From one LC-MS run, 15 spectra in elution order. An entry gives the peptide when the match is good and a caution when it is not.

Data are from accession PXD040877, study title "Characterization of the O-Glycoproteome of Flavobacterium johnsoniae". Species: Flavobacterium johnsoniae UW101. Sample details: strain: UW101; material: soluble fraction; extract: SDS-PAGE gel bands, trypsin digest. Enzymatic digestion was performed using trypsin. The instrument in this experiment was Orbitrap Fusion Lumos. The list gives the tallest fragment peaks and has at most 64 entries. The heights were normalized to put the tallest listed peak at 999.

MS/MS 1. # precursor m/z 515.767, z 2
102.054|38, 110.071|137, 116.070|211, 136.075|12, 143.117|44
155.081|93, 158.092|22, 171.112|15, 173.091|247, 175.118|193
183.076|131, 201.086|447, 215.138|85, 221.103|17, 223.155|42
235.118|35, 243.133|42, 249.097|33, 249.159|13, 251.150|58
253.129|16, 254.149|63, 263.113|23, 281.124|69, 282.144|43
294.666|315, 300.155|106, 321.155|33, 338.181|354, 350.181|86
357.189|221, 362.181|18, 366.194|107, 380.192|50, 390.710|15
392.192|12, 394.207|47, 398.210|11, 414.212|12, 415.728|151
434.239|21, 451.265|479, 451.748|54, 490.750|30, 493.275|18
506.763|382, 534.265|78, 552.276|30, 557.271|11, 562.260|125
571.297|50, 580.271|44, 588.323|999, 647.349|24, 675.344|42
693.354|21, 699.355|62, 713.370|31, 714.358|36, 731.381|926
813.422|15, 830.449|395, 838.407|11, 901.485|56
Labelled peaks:
m/z 102.05: a1
m/z 110.07: H immonium
m/z 136.08: Y immonium
m/z 143.12: internal-AV-28
m/z 158.09: y1-17
m/z 171.11: internal-AV
m/z 173.09: a2
m/z 175.12: y1
m/z 183.08: b2-18
m/z 201.09: b2
m/z 215.14: internal-VE(me)-28
m/z 223.16: internal-HI-28
m/z 243.13: internal-VE(me)
m/z 251.15: internal-HI
m/z 253.13: internal-E(me)H-28
m/z 263.11: internal-E(me)H-18
m/z 281.12: internal-E(me)H
m/z 282.14: b3-18
m/z 294.67: y4^2+
m/z 300.16: b3
m/z 321.16: y2-17
m/z 338.18: y2
m/z 357.19: y5-18^2+
m/z 362.18: internal-VE(me)H-18
m/z 366.19: y5^2+
m/z 380.19: internal-VE(me)H
m/z 394.21: internal-E(me)HI
m/z 414.21: internal-HIY
m/z 415.73: y6^2+
m/z 434.24: y3-17
m/z 451.27: y3
m/z 493.28: internal-VE(me)HI
m/z 506.76: precursor-18^2+
m/z 552.28: a5
m/z 557.27: internal-E(me)HIY
m/z 562.26: b5-18
m/z 571.30: y4-17
m/z 580.27: b5
m/z 588.32: y4
m/z 675.34: b6-18
m/z 693.35: b6
m/z 713.37: y5-18
m/z 714.36: y5-17
m/z 731.38: y5
m/z 813.42: y6-17
m/z 830.45: y6
m/z 838.41: b7-18
m/z 901.49: y7
Leading candidate: EAVE(me)HIYR, probability 0.90

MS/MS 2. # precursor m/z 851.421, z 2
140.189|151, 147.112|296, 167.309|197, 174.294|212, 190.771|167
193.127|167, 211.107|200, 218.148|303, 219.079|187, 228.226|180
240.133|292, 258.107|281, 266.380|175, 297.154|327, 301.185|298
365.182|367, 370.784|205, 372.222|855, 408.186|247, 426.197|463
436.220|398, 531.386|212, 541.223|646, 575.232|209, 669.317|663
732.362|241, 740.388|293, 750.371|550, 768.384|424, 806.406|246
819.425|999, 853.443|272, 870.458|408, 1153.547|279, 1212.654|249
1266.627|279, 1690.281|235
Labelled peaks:
m/z 147.11: y1
m/z 218.15: y2
m/z 219.08: internal-AM(ox)
m/z 240.13: b2
m/z 258.11: internal-QE
m/z 297.15: b3
m/z 301.19: y3-64
m/z 365.18: y3
m/z 372.22: y4-64
m/z 408.19: b4-18
m/z 426.20: b4
m/z 436.22: y4
m/z 541.22: b5
m/z 669.32: b6
m/z 740.39: a7
m/z 750.37: b7-18
m/z 768.38: b7
m/z 806.41: y7
m/z 819.43: precursor-64^2+
m/z 870.46: y8-64
m/z 1153.55: b10
m/z 1212.65: y11-64
m/z 1266.63: b11
Leading candidate: KE(-h2o)GEDKVQEQIAM(ox)AK, probability 0.50; KEGE(-h2o)DKVQEQIAM(ox)AK, probability 0.15; KEGED(-h2o)KVQEQIAM(ox)AK, probability 0.10; none of these, probability 0.25
The fragments leave the site open.

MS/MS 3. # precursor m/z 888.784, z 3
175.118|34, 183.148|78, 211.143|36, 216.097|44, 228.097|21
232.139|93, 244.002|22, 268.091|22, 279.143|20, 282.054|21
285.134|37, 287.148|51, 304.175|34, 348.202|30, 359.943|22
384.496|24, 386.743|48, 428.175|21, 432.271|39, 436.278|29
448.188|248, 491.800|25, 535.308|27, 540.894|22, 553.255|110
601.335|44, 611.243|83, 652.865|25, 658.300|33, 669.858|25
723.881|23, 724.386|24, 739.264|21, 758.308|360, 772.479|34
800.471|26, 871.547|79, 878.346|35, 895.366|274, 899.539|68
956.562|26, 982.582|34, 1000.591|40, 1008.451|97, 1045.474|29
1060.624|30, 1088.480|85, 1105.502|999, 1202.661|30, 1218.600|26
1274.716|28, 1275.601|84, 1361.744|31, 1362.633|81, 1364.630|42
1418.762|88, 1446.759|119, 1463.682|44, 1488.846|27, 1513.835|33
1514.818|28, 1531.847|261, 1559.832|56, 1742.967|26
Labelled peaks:
m/z 175.12: y1
m/z 183.15: internal-IP-28
m/z 211.14: internal-IP
m/z 216.10: y4-17^2+
m/z 232.14: y2
m/z 285.13: internal-HF
m/z 287.15: b2-17
m/z 304.18: b2
m/z 348.20: internal-PIH
m/z 432.27: b3
m/z 448.19: y7^2+
m/z 535.31: b10-18^2+
m/z 553.26: y9^2+
m/z 601.34: b11^2+
m/z 611.24: y5
m/z 658.30: internal-PIHFM(diox)
m/z 723.88: b14^2+
m/z 724.39: b14^2+ 13C
m/z 758.31: y6
m/z 772.48: a7
m/z 800.47: b7
m/z 871.55: a8
m/z 878.35: y7-17
m/z 895.37: y7
m/z 899.54: b8
m/z 982.58: b9-18
m/z 1000.59: b9
m/z 1008.45: y8
m/z 1088.48: y9-17
m/z 1105.50: y9
m/z 1218.60: y10
m/z 1275.60: y11
m/z 1362.63: y12
m/z 1418.76: a14
m/z 1446.76: b14
m/z 1463.68: y13
m/z 1531.85: a15
m/z 1559.83: b15
Leading candidate: FRKPGTLVTSNTSGIPIHFM(diox)SEGR, probability 0.80; none of these, probability 0.20

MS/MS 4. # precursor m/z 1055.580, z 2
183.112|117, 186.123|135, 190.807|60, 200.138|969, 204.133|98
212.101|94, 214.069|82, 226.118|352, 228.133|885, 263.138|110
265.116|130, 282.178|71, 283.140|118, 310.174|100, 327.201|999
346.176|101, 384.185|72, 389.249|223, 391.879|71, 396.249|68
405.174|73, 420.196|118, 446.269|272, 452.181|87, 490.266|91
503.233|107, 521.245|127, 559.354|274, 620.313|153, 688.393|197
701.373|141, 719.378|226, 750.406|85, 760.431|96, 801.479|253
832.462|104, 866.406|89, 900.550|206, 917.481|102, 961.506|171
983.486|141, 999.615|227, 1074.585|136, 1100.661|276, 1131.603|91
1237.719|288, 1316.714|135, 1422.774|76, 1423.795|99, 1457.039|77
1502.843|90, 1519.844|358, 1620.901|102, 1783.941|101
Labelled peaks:
m/z 186.12: y2-18
m/z 200.14: a2
m/z 204.13: y2
m/z 212.10: internal-PN
m/z 228.13: b2
m/z 263.14: internal-VY
m/z 265.12: internal-YT
m/z 283.14: internal-PNA
m/z 310.17: b3-17
m/z 327.20: b3
m/z 384.19: internal-TPNA
m/z 389.25: y3
m/z 420.20: internal-PNAH
m/z 446.27: y4
m/z 490.27: b4
m/z 521.25: internal-PNAHT
m/z 559.35: y5
m/z 620.31: internal-PNAHTV
m/z 688.39: y6
m/z 760.43: y14^2+
m/z 801.48: y7
m/z 900.55: y8
m/z 999.62: y9
m/z 1100.66: y10
m/z 1237.72: y11
m/z 1422.77: b13
m/z 1519.84: y14
m/z 1620.90: y15
Leading candidate: NLVYTPNAHTVVIELGK(cam)GK, probability 0.70; NLVYTPNAHTVVIELGKGK(cam), probability 0.05; none of these, probability 0.25
The fragments leave the site open.

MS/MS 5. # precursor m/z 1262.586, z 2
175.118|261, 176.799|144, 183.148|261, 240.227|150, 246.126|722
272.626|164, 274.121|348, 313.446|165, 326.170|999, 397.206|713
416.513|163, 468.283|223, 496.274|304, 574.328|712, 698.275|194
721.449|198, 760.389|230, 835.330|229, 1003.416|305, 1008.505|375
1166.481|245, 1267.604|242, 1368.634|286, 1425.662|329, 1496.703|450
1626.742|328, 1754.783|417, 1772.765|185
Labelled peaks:
m/z 175.12: y1
m/z 246.13: a2
m/z 274.12: b2
m/z 326.17: internal-PLD
m/z 397.21: internal-PLDA
m/z 496.27: internal-PLDAV
m/z 574.33: y5
m/z 760.39: y7
m/z 1008.51: y9
m/z 1267.60: y11
m/z 1368.63: y12
m/z 1425.66: y13
m/z 1496.70: y14
m/z 1754.78: y16
Leading candidate: C(cam)IPLDAVEEAGTC(cam)VFTGEPSSKR selected as M+1, probability 0.90

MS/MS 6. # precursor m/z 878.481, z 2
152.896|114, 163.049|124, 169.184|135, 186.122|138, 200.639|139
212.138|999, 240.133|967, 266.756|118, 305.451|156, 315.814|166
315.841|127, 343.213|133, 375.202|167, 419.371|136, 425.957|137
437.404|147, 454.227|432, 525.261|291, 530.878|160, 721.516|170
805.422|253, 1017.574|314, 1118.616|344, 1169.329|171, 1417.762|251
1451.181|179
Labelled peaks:
m/z 186.12: internal-GK
m/z 212.14: a2
m/z 240.13: b2
m/z 375.20: y3
m/z 454.23: b4
m/z 525.26: b5
m/z 805.42: y8
m/z 1017.57: y10
m/z 1118.62: y11
m/z 1417.76: y14
Leading candidate: (+26)-NVVDAITLVSASGKPMK, probability 0.85; none of these, probability 0.15

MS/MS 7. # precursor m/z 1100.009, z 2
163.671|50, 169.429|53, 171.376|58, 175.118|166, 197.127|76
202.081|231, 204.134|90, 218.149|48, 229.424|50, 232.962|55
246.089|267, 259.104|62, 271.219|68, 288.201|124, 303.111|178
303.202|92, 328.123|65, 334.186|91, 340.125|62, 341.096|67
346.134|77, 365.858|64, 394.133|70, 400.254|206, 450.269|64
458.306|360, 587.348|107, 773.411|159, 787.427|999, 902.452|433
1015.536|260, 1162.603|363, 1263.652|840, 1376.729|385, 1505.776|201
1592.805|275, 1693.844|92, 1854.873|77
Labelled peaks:
m/z 175.12: y1
m/z 202.08: b2
m/z 259.10: b3
m/z 288.20: y2
m/z 328.12: b4-18
m/z 346.13: b4
m/z 458.31: y4
m/z 587.35: y5
m/z 787.43: y7
m/z 902.45: y8
m/z 1015.54: y9
m/z 1162.60: y10
m/z 1263.65: y11
m/z 1376.73: y12
m/z 1505.78: y13
m/z 1592.81: y14
m/z 1693.84: y15
Leading candidate: NSGSC(cam)TSEITFLDGE(me)EGILR, probability 0.80; NSGSC(cam)TSEITFLDGEE(me)GILR, probability 0.05; none of these, probability 0.15
The fragments leave the site open.

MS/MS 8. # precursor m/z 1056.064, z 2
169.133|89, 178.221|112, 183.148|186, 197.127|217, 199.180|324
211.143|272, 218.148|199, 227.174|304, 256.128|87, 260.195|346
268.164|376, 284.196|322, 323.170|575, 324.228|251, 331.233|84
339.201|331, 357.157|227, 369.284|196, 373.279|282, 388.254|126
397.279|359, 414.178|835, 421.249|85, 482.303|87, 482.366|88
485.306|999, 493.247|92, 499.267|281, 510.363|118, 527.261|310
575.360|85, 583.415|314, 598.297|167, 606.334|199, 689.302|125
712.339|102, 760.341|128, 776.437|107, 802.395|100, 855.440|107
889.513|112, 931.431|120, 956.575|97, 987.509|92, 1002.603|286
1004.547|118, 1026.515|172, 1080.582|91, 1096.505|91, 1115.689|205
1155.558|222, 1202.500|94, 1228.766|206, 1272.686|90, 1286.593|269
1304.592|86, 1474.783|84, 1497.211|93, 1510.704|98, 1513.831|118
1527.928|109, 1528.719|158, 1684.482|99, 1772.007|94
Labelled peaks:
m/z 169.13: a2
m/z 197.13: b2
m/z 260.20: y2
m/z 324.23: internal-PII
m/z 357.16: b3
m/z 373.28: y3
m/z 414.18: b4
m/z 499.27: a5
m/z 527.26: b5
m/z 583.42: y5
m/z 598.30: b6
m/z 712.34: b8
m/z 956.58: y8
m/z 1026.52: b10
m/z 1155.56: b11
m/z 1286.59: b12
m/z 1510.70: b14-18
m/z 1513.83: y13
m/z 1528.72: b14
Leading candidate: (+26)-IGC(cam)GLAGGKWEMIEPIILK, probability 0.90

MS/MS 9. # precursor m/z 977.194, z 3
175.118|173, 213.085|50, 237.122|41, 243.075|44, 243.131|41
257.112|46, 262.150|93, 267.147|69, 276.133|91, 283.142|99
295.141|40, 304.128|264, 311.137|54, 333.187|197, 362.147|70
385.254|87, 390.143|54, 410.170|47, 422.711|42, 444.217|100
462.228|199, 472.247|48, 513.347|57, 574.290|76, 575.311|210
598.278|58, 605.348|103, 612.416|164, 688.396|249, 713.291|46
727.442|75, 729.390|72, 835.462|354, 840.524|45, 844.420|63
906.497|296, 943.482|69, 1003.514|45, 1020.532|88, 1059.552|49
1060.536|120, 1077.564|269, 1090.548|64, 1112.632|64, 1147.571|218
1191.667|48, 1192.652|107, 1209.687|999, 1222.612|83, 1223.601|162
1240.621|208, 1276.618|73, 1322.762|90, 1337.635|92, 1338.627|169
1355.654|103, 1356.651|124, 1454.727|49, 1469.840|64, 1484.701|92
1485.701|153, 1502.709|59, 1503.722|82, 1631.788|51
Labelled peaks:
m/z 175.12: y1
m/z 243.13: internal-IE
m/z 385.25: y3
m/z 422.71: b8^2+
m/z 472.25: b9^2+
m/z 513.35: y4
m/z 574.29: b11^2+
m/z 598.28: internal-PGSQID
m/z 605.35: y11^2+
m/z 612.42: y5
m/z 727.44: y6
m/z 729.39: b7
m/z 835.46: y15^2+
m/z 840.52: y7
m/z 844.42: b8
m/z 943.48: b9
m/z 1090.55: b10
m/z 1112.63: y10
m/z 1147.57: b11
m/z 1191.67: y11-18
m/z 1192.65: y11-17
m/z 1209.69: y11
m/z 1322.76: y12
m/z 1469.84: y13
Leading candidate: (+26)-TKGGM(ox)IVDVFGIEAFLPGSQIDVKPIR, probability 0.80; none of these, probability 0.20

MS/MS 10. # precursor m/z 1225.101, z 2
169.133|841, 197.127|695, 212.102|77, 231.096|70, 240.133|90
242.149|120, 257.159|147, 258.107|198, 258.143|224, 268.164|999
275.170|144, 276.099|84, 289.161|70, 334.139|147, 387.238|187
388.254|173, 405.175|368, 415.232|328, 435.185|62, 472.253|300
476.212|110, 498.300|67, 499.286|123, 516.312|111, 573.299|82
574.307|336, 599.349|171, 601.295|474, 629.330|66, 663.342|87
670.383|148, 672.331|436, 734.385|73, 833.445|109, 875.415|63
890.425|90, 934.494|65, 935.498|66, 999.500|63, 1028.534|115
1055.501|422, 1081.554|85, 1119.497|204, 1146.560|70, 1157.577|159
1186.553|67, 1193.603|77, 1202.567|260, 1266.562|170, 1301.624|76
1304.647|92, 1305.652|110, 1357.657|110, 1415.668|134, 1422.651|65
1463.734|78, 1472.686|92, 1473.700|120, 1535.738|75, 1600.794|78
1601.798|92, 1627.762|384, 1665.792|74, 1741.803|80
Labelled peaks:
m/z 169.13: a2
m/z 197.13: b2
m/z 242.15: internal-QL
m/z 257.16: y2-18
m/z 258.11: internal-GEA
m/z 258.14: y2-17
m/z 268.16: b3
m/z 275.17: y2
m/z 276.10: internal-M(ox)Q
m/z 334.14: internal-FGE
m/z 387.24: a4
m/z 388.25: y3
m/z 405.18: internal-AFGE
m/z 415.23: b4
m/z 472.25: b5
m/z 498.30: y4-18
m/z 499.29: y4-17
m/z 516.31: y4
m/z 573.30: a6
m/z 599.35: y5-64
m/z 601.30: b6
m/z 663.34: y5
m/z 670.38: y6-64
m/z 672.33: b7
m/z 734.39: y6
m/z 833.45: y7-64
m/z 934.49: y8-64
m/z 935.50: y8-64 13C
m/z 1028.53: b10
m/z 1157.58: b11
m/z 1304.65: b12
m/z 1305.65: b12 13C
m/z 1535.74: b14-17
m/z 1600.79: y13-64
m/z 1601.80: y13-64 13C
Leading candidate: (+26)-AVAFGEALKDEFFTYAM(ox)QLQK, probability 0.90

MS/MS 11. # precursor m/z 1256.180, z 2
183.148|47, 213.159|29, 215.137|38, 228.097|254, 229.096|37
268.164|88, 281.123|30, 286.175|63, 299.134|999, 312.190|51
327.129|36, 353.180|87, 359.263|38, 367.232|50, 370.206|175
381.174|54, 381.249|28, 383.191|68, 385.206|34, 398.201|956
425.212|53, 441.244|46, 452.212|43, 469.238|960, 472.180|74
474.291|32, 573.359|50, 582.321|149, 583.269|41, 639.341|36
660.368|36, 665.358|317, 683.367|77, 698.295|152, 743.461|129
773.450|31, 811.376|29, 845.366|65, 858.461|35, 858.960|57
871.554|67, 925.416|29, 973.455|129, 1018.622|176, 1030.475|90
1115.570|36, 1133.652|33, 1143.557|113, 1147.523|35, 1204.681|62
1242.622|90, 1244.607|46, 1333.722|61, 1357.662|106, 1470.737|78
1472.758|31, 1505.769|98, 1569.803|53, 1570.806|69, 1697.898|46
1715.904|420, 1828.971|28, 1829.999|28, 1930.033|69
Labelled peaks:
m/z 213.16: internal-IV
m/z 215.14: internal-IT
m/z 228.10: b2
m/z 268.16: internal-PIG
m/z 281.12: b3-18
m/z 286.18: internal-AIT
m/z 299.13: b3
m/z 312.19: internal-TLP
m/z 359.26: y3
m/z 370.21: a4
m/z 381.17: b4-17
m/z 381.25: internal-LPIG
m/z 383.19: internal-PIGD
m/z 385.21: internal-GIVD
m/z 398.20: b4
m/z 441.24: a5
m/z 452.21: b5-17
m/z 469.24: b5
m/z 474.29: y4
m/z 573.36: y5
m/z 582.32: b6
m/z 583.27: internal-PIGDEA
m/z 665.36: b7-18
m/z 683.37: b7
m/z 743.46: y7
m/z 858.46: y16^2+
m/z 858.96: y16^2+ 13C
m/z 871.55: y8
m/z 1018.62: y9
m/z 1133.65: y10
m/z 1204.68: y11
m/z 1333.72: y12
m/z 1505.77: y14
m/z 1697.90: y16-18
m/z 1715.90: y16
m/z 1828.97: y17
m/z 1930.03: y18
Leading candidate: (+26)-SNAVAITLPIGDEADFKGIVDLVK, probability 0.90

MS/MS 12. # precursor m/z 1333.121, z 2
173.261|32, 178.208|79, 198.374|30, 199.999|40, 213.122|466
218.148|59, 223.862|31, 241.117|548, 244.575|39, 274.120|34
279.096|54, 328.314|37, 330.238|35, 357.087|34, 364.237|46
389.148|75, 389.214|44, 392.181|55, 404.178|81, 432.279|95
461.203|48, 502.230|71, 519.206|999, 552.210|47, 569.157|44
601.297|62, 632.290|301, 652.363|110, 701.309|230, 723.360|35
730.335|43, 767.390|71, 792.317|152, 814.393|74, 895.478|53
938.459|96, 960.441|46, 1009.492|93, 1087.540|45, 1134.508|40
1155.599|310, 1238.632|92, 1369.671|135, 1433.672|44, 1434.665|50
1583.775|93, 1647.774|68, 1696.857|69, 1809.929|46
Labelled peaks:
m/z 213.12: a2
m/z 218.15: y2
m/z 241.12: b2
m/z 274.12: internal-LC(cam)
m/z 279.10: internal-YD
m/z 389.15: internal-DLC(cam)
m/z 389.21: internal-PYK
m/z 392.18: internal-YDL
m/z 404.18: b3
m/z 432.28: y4
m/z 502.23: internal-DLC(cam)I
m/z 519.21: b4
m/z 552.21: internal-YDLC(cam)
m/z 632.29: b5
m/z 652.36: y6
m/z 767.39: y7
m/z 792.32: b6
m/z 895.48: y8
m/z 1155.60: y10
m/z 1238.63: y11-64
m/z 1369.67: y12-64
m/z 1433.67: y12
m/z 1434.67: y12 13C
m/z 1583.78: y14-64
m/z 1647.77: y14
m/z 1696.86: y15-64
m/z 1809.93: y16-64
Leading candidate: (+26)-DVYDLC(cam)ILDVMM(ox)PYKDGYTLAK, probability 0.55; (+26)-DVYDLC(cam)ILDVM(ox)MPYKDGYTLAK, probability 0.35
The fragments leave the site open.

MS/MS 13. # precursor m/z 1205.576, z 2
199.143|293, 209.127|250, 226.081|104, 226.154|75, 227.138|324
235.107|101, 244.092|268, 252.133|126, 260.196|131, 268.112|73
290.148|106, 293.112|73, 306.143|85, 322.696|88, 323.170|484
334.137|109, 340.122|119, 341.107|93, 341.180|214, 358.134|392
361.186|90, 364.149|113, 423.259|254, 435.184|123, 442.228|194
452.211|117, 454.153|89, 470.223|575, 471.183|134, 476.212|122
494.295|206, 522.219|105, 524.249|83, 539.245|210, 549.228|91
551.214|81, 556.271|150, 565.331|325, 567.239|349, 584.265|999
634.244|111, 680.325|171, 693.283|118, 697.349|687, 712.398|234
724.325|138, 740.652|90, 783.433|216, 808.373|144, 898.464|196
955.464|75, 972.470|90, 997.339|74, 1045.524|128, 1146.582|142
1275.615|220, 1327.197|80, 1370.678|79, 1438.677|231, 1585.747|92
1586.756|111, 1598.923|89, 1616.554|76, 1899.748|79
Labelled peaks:
m/z 199.14: a2
m/z 209.13: b2-18
m/z 226.08: internal-NE-18
m/z 227.14: b2
m/z 235.11: internal-AY
m/z 244.09: internal-NE
m/z 260.20: y2
m/z 290.15: internal-AFA
m/z 293.11: internal-YE
m/z 306.14: internal-AAY
m/z 323.17: b3-18
m/z 334.14: internal-FDA
m/z 340.12: internal-NEN-18
m/z 341.18: b3
m/z 358.13: internal-NEN
m/z 361.19: internal-AFAA
m/z 364.15: internal-TFD
m/z 423.26: y3
m/z 435.18: internal-TFDA
m/z 442.23: a4
m/z 452.21: b4-18
m/z 470.22: b4
m/z 494.30: y4
m/z 556.27: a5
m/z 565.33: y5
m/z 567.24: b5-17
m/z 584.27: b5
m/z 680.33: b6-17
m/z 697.35: b6
m/z 712.40: y6
m/z 783.43: y7
m/z 808.37: b7-17
m/z 898.46: y8
m/z 972.47: b8
m/z 1045.52: y9
m/z 1146.58: y10
m/z 1275.62: y11
m/z 1438.68: y12
m/z 1585.75: y13
m/z 1586.76: y13 13C
Leading candidate: (+26)-ISNENIQFYETFDAFAAYLK, probability 0.90

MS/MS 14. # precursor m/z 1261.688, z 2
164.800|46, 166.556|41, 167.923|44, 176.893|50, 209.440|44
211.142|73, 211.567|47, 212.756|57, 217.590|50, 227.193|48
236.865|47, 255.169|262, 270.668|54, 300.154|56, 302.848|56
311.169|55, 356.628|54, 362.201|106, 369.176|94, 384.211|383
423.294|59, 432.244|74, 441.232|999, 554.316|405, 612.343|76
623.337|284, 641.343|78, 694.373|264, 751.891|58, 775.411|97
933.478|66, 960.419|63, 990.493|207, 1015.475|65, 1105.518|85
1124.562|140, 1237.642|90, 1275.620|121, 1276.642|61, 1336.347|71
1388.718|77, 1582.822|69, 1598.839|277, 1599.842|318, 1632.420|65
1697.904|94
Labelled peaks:
m/z 211.14: internal-PI
m/z 255.17: b2
m/z 300.15: internal-IEG
m/z 362.20: y3
m/z 384.21: b3
m/z 423.29: internal-IVPI
m/z 441.23: b4
m/z 554.32: b5
m/z 612.34: y5
m/z 623.34: b6-18
m/z 641.34: b6
m/z 694.37: b7-18
m/z 775.41: y6
m/z 933.48: y8
m/z 990.49: y9
m/z 1105.52: y10
m/z 1275.62: y12
m/z 1388.72: y13
m/z 1598.84: y15
m/z 1599.84: y15 13C
m/z 1697.90: y16
Leading candidate: (fo)-LIEGLSAIVPIIAVDGGTYHITNK, probability 0.90

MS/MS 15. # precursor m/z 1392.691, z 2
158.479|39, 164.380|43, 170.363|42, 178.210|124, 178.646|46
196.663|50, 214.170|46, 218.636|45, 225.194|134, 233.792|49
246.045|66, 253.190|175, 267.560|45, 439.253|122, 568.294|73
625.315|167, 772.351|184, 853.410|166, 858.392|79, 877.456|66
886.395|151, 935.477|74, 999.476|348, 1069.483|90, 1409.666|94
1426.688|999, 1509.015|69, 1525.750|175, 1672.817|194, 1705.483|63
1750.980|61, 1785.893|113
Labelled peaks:
m/z 225.19: a2
m/z 253.19: b2
m/z 439.25: b4
m/z 568.29: b5
m/z 625.32: b6
m/z 772.35: b7
m/z 853.41: y7
m/z 858.39: a8
m/z 886.40: b8
m/z 935.48: b9-64
m/z 999.48: b9
m/z 1069.48: y9
m/z 1409.67: y12-17
m/z 1426.69: y12
m/z 1525.75: y13
m/z 1672.82: y14
m/z 1785.89: y15
Leading candidate: (+26)-LLADEGM(ox)NILFVPFLTDTQNAYTR, probability 0.90